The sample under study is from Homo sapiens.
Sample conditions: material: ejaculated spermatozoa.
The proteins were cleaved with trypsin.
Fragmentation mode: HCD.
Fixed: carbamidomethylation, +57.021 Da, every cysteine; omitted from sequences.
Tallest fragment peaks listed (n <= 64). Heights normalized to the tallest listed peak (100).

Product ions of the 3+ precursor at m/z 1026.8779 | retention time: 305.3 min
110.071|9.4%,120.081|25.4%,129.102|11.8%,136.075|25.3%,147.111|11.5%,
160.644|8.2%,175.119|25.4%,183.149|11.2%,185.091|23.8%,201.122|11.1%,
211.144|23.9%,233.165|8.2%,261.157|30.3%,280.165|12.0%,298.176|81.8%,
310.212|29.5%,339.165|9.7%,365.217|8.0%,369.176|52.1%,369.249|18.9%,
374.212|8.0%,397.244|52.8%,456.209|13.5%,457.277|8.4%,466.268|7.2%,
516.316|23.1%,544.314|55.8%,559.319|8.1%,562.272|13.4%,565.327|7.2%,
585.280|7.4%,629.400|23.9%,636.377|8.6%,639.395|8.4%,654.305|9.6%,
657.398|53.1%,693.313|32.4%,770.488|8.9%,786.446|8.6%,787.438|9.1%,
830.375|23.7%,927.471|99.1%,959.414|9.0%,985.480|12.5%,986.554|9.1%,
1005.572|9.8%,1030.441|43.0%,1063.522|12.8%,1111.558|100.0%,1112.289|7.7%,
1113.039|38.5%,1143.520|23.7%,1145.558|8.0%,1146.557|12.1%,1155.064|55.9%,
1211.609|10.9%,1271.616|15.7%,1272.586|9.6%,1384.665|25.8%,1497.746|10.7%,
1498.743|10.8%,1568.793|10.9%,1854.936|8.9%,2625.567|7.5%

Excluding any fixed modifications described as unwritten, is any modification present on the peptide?
None.

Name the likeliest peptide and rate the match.
SPLVFILSPGVDPTSALLQLAEHMGMAQR - 99%

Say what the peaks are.
imm H at 110.071 | imm F at 120.081 | y1 at 175.119 | internal PL-CO at 183.149 | b2 at 185.091 | internal LS at 201.122 | internal PL at 211.144 | internal FI-CO at 233.165 | internal FI at 261.157 | b3-H2O at 280.165 | b3 at 298.176 | internal PLV at 310.212 | internal PGVD at 369.176 | a4 at 369.249 | y3 at 374.212 | b4 at 397.244 | internal PLVF at 457.277 | a5 at 516.316 | b5 at 544.314 | y5 at 562.272 | a6 at 629.400 | b6-H2O at 639.395 | b6 at 657.398 | y6 at 693.313 | b7 at 770.488 | y7 at 830.375 | y17++ at 927.471 | y8 at 959.414 | y9 at 1030.441 | y21++ at 1111.558 | y10 at 1143.520 | y22-NH3++ at 1146.557 | y22++ at 1155.064 | y23++ at 1211.609 | y11 at 1271.616 | y12 at 1384.665 | y13 at 1497.746 | y13 iso1 at 1498.743 | y14 at 1568.793